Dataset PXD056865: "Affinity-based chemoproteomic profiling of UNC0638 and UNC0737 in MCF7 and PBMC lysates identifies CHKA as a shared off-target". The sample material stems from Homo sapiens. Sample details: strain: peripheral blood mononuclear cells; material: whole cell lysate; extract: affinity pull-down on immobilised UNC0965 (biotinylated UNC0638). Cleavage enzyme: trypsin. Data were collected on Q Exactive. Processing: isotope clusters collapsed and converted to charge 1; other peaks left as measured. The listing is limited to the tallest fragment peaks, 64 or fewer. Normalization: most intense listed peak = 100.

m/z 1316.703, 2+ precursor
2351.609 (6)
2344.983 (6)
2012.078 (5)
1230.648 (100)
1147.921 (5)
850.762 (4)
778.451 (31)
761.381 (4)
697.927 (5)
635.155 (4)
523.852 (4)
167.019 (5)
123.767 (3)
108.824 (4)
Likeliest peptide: LVAGSTDQLLSAFVPPEEPPLQPAR
Match probability: 60%
Precursor neutral mass: 2631.391 Da
Fragment matches: 778.45: y7 | 1230.65: y11